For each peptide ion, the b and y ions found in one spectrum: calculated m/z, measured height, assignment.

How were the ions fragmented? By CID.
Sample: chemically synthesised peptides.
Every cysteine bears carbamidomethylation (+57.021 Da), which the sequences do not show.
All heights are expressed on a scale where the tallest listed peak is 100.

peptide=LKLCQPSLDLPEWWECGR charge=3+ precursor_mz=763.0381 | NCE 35
232.140|2.0 (y2)
242.186|1.5 (b2)
258.154|0.3 (b4++)
261.110|0.2 (y4++)
322.183|0.2 (b5++)
354.150|2.6 (y5++)
355.270|1.2 (b3)
370.710|0.6 (b6++)
392.171|18.4 (y3)
414.226|4.0 (b7++)
447.190|11.4 (y6++)
470.768|2.3 (b8++)
511.711|0.9 (y7++)
515.301|4.6 (b4)
521.214|44.8 (y4)
528.281|20.4 (b9++)
560.237|100.0 (y8++)
584.823|19.4 (b10++)
616.779|13.7 (y9++)
633.350|8.6 (b11++)
643.360|17.7 (b5)
674.293|2.0 (y10++)
697.871|22.3 (b12++)
707.293|66.8 (y5)
730.835|1.8 (y11++)
740.412|2.9 (b6)
774.351|1.0 (y12++)
790.911|32.3 (b13++)
822.877|29.5 (y13++)
827.444|6.5 (b7)
883.950|34.5 (b14++)
886.907|4.0 (y14++)
893.372|45.0 (y6)
940.528|8.2 (b8)
948.472|18.0 (b15++)
966.922|1.6 (y15++)
1022.415|15.8 (y7)
1023.464|14.4 (y16++)
1055.555|26.8 (b9)
1087.511|0.4 (y17++)
1119.468|87.7 (y8)
1168.639|77.1 (b10)
1232.552|3.2 (y9)
1265.692|0.3 (b11)
1347.579|2.7 (y10)
1394.735|6.6 (b12)
1460.663|0.4 (y11)
1547.695|0.1 (y12)
1580.814|1.0 (b13)
1644.748|0.2 (y13)

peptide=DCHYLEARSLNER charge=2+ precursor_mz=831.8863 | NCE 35
276.065|0.1 (b2)
304.162|1.9 (y2)
387.714|0.1 (y6++)
413.124|3.3 (b3)
418.204|0.4 (y3)
423.233|0.4 (y7++)
445.179|0.4 (b7++)
523.230|0.2 (b8++)
531.289|1.0 (y4)
544.296|0.3 (y9++)
576.187|2.8 (b4)
618.321|4.1 (y5)
623.288|0.6 (b10++)
625.828|1.8 (y10++)
680.309|0.7 (b11++)
689.271|5.0 (b5)
694.357|4.9 (y11++)
744.830|2.1 (b12++)
774.373|100.0 (y12++)
774.422|100.0 (y6)
818.314|4.4 (b6)
845.459|4.1 (y7)
889.351|0.8 (b7)
974.501|0.6 (y8)
1045.452|1.7 (b8)
1087.585|0.8 (y9)
1132.484|0.3 (b9)
1245.568|0.9 (b10)
1250.649|0.3 (y10)
1359.611|0.8 (b11)
1387.708|0.1 (y11)
1488.654|5.2 (b12)

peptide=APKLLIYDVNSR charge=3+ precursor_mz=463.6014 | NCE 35
131.579|0.1 (y2++)
169.097|2.0 (b2)
175.119|1.1 (y1)
188.601|0.7 (y3++)
238.135|6.4 (y4++)
262.151|9.7 (y2)
262.184|9.7 (b5++)
295.648|9.5 (y5++)
297.192|2.9 (b3)
318.726|28.8 (b6++)
376.194|72.1 (y3)
377.180|100.0 (y6++)
400.257|40.2 (b7++)
410.276|1.5 (b4)
433.722|12.8 (y7++)
457.771|6.1 (b8++)
475.262|50.0 (y4)
490.264|0.8 (y8++)
507.305|40.5 (b9++)
523.360|35.5 (b5)
546.806|1.0 (y9++)
564.327|5.6 (b10++)
590.289|91.1 (y5)
607.843|0.8 (b11++)
610.854|12.0 (y10++)
636.444|98.3 (b6)
659.380|6.6 (y11++)
753.353|44.5 (y6)
799.508|12.5 (b7)
866.437|0.5 (y7)
914.535|8.1 (b8)
979.521|0.1 (y8)
1013.603|0.3 (b9)

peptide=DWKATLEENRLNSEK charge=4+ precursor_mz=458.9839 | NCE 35
147.113|3.9 (y1)
182.097|0.8 (y3++)
239.119|1.1 (y4++)
249.477|3.9 (y6+++)
251.126|1.6 (b4++)
276.155|1.8 (y2)
302.114|14.4 (b2)
358.192|13.0 (b6++)
363.187|5.5 (y3)
373.519|6.9 (y9+++)
373.711|6.9 (y6++)
411.214|18.6 (y10+++)
415.207|5.7 (b10+++)
422.714|18.1 (b7++)
430.733|80.0 (y7++)
452.902|6.2 (b11+++)
468.576|1.3 (y12+++)
477.230|4.6 (y4)
487.235|5.7 (b8++)
495.254|78.2 (y8++)
501.246|6.0 (b4)
511.274|100.0 (y13+++)
544.256|5.1 (b9++)
559.775|80.3 (y9++)
573.300|59.3 (y14+++)
590.314|2.1 (y5)
602.293|16.3 (b5)
616.318|22.5 (y10++)
622.307|3.6 (b10++)
666.841|4.3 (y11++)
702.360|3.9 (y12++)
715.377|8.6 (b6)
735.870|1.2 (b12++)
746.416|1.0 (y6)
766.407|0.5 (y13++)
779.386|0.9 (b13++)
844.420|1.4 (b7)
859.447|0.5 (y14++)
860.458|0.4 (y7)
973.463|0.1 (b8)
989.501|0.3 (y8)
1118.544|0.1 (y9)

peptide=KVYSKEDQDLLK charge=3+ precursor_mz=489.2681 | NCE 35
147.113|5.2 (y1)
187.144|0.2 (y3++)
196.121|0.1 (b3++)
228.171|2.2 (b2)
260.197|5.6 (y2)
303.684|0.5 (b5++)
366.200|0.3 (y6++)
368.205|1.7 (b6++)
373.281|23.8 (y3)
391.234|3.2 (b3)
425.719|8.9 (b7++)
430.722|2.1 (y7++)
478.266|19.2 (b4)
488.308|0.3 (y4)
489.748|0.2 (b8++)
494.769|2.9 (y8++)
538.285|9.6 (y9++)
547.262|21.3 (b9++)
603.804|9.6 (b10++)
606.361|4.8 (b5)
616.366|14.5 (y5)
619.817|89.3 (y10++)
660.346|10.3 (b11++)
669.351|100.0 (y11++)
731.393|9.8 (y6)
735.404|0.6 (b6)
850.430|1.1 (b7)
860.436|6.3 (y7)
978.489|0.4 (b8)
988.531|0.6 (y8)
1075.563|2.6 (y9)
1093.516|1.1 (b9)
1206.600|0.1 (b10)

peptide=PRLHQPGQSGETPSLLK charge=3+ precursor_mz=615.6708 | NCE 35
184.126|0.1 (b3++)
252.656|2.3 (b4++)
254.161|3.2 (b2)
260.197|3.2 (y2)
279.186|0.4 (y5++)
316.685|15.3 (b5++)
329.710|1.2 (y6++)
365.211|4.6 (b6++)
367.245|2.6 (b3)
373.281|1.6 (y3)
393.722|9.7 (b7++)
394.232|5.9 (y7++)
457.751|40.8 (b8++)
460.313|3.1 (y4)
501.267|15.1 (b9++)
504.304|31.0 (b4)
529.778|5.6 (b10++)
530.288|6.0 (y10++)
557.366|16.0 (y5)
558.798|5.9 (y11++)
594.299|11.7 (b11++)
607.325|100.0 (y12++)
632.363|76.8 (b5)
644.823|7.9 (b12++)
658.413|11.2 (y6)
671.354|14.3 (y13++)
693.350|0.8 (b13++)
729.415|2.2 (b6)
736.866|4.4 (b14++)
739.884|1.6 (y14++)
786.437|4.0 (b7)
787.456|11.1 (y7)
793.408|24.7 (b15++)
796.426|4.2 (y15++)
844.477|20.3 (y8)
849.950|21.8 (b16++)
874.476|1.1 (y16++)
914.495|2.4 (b8)
931.509|31.5 (y9)
1001.528|0.3 (b9)
1058.549|0.6 (b10)
1059.568|4.0 (y10)
1116.589|3.9 (y11)
1187.592|0.7 (b11)
1213.642|8.6 (y12)
1288.639|0.3 (b12)

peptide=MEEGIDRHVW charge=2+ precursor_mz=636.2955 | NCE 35
205.097|4.7 (y1)
261.090|6.6 (b2)
304.166|6.7 (y2)
390.133|4.6 (b3)
413.222|1.0 (y6++)
416.187|0.6 (b7++)
441.224|4.0 (y3)
441.733|4.0 (y7++)
447.154|1.8 (b4)
484.716|40.7 (b8++)
506.254|14.3 (y8++)
534.251|100.0 (b9++)
560.238|2.2 (b5)
570.775|7.2 (y9++)
597.326|20.8 (y4)
675.265|5.2 (b6)
712.353|12.4 (y5)
825.437|2.8 (y6)
831.367|5.4 (b7)
882.458|11.4 (y7)
968.425|26.3 (b8)
1011.501|9.0 (y8)
1067.494|6.4 (b9)
1140.543|1.0 (y9)

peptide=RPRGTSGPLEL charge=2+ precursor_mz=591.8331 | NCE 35
254.161|11.0 (b2)
261.145|0.8 (y2)
284.669|0.2 (b5++)
328.185|1.1 (b6++)
356.696|3.5 (b7++)
374.229|2.7 (y3)
405.222|4.5 (b8++)
410.262|2.7 (b3)
461.764|14.6 (b9++)
465.256|0.4 (y9++)
467.284|0.8 (b4)
471.281|5.8 (y4)
526.286|100.0 (b10++)
528.303|1.7 (y5)
568.331|1.6 (b5)
615.335|0.5 (y6)
655.363|0.5 (b6)
712.385|1.4 (b7)
716.383|0.3 (y7)
773.404|1.7 (y8)
809.438|0.6 (b8)
922.522|0.7 (b9)
929.505|10.9 (y9)
1026.558|5.8 (y10)
1051.564|0.3 (b10)

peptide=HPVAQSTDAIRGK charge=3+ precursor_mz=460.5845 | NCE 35
147.113|0.4 (y1)
203.116|0.1 (b4++)
204.134|1.1 (y2)
235.119|7.6 (b2)
237.163|0.8 (y4++)
267.145|1.8 (b5++)
272.682|11.2 (y5++)
310.661|0.9 (b6++)
330.195|4.6 (y6++)
334.187|1.7 (b3)
360.235|4.1 (y3)
361.185|1.3 (b7++)
380.719|3.6 (y7++)
405.224|3.2 (b4)
418.698|2.1 (b8++)
424.235|3.6 (y8++)
473.319|6.7 (y4)
488.265|0.9 (y9++)
510.759|3.2 (b10++)
523.783|6.3 (y10++)
533.283|7.3 (b5)
544.357|10.4 (y5)
573.317|14.3 (y11++)
588.810|1.6 (b11++)
617.320|4.6 (b12++)
620.315|3.3 (b6)
621.844|100.0 (y12++)
659.383|15.6 (y6)
721.363|1.2 (b7)
760.431|2.9 (y7)
836.390|2.8 (b8)
847.463|2.5 (y8)
907.427|0.8 (b9)
975.522|0.4 (y9)
1020.511|0.1 (b10)
1046.559|0.5 (y10)

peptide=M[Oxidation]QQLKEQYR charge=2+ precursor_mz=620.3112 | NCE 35
175.119|1.0 (y1)
276.101|19.6 (b2)
323.173|3.4 (b5++)
338.182|14.8 (y2)
362.193|0.7 (y5++)
404.160|39.6 (b3)
418.735|1.7 (y6++)
451.724|0.7 (b7++)
466.241|50.6 (y3)
482.764|14.4 (y7++)
517.244|31.3 (b4)
533.255|1.0 (b8++)
546.793|3.9 (y8++)
595.283|100.0 (y4)
645.339|3.8 (b5)
723.378|83.1 (y5)
774.381|17.6 (b6)
836.462|68.1 (y6)
902.440|7.5 (b7)
964.521|56.0 (y7)
1065.503|8.0 (b8)
1092.580|2.4 (y8)

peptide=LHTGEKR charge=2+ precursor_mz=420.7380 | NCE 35
175.119|26.0 (y1)
205.113|3.4 (b4++)
245.143|4.3 (y4++)
251.150|79.2 (b2)
303.214|49.2 (y2)
352.198|16.2 (b3)
364.196|37.9 (y6++)
409.219|11.0 (b4)
432.257|5.0 (y3)
489.278|23.0 (y4)
538.262|28.7 (b5)
590.326|100.0 (y5)
666.357|20.2 (b6)
727.385|2.6 (y6)

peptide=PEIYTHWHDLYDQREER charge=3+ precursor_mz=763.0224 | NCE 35
227.103|9.7 (b2)
295.156|1.4 (y4++)
304.162|14.2 (y2)
340.187|9.9 (b3)
359.186|28.6 (y5++)
371.182|1.3 (b6++)
416.699|4.5 (y6++)
433.204|3.1 (y3)
464.222|1.5 (b7++)
498.231|2.7 (y7++)
503.250|8.3 (b4)
554.773|60.5 (y8++)
589.305|4.4 (y4)
590.265|5.6 (b9++)
604.298|7.6 (b5)
612.286|9.9 (y9++)
646.807|8.2 (b10++)
680.816|24.8 (y10++)
717.364|22.8 (y5)
728.338|10.9 (b11++)
741.357|56.9 (b6)
773.855|16.5 (y11++)
785.852|2.4 (b12++)
832.391|4.7 (y6)
842.385|56.2 (y12++)
892.909|67.6 (y13++)
927.436|10.6 (b7)
974.440|100.0 (y14++)
992.453|45.8 (b15++)
995.454|4.0 (y7)
1030.982|85.6 (y15++)
1056.974|16.0 (b16++)
1064.495|5.9 (b8)
1095.504|25.2 (y16++)
1108.538|7.3 (y8)
1179.522|19.7 (b9)
1223.565|2.7 (y9)
1292.606|1.9 (b10)
1360.624|0.9 (y10)
1455.669|0.6 (b11)
1570.696|14.4 (b12)
1683.762|0.3 (y12)

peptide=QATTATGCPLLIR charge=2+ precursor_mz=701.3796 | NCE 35
200.103|1.0 (b2)
288.203|15.2 (y2)
301.151|4.5 (b3)
386.231|0.8 (y6++)
401.287|13.2 (y3)
402.198|4.6 (b4)
414.742|0.4 (y7++)
465.266|0.5 (y8++)
473.235|11.0 (b5)
500.784|2.2 (y9++)
514.371|1.2 (y4)
551.308|3.2 (y10++)
574.283|7.7 (b6)
601.832|7.7 (y11++)
611.424|60.1 (y5)
631.305|7.3 (b7)
637.350|1.3 (y12++)
771.455|25.1 (y6)
791.335|8.0 (b8)
828.476|74.7 (y7)
888.388|1.0 (b9)
929.524|100.0 (y8)
1000.561|27.8 (y9)
1001.472|16.2 (b10)
1101.609|19.2 (y10)
1114.556|6.6 (b11)
1202.656|19.1 (y11)
1227.640|7.0 (b12)
1273.693|1.0 (y12)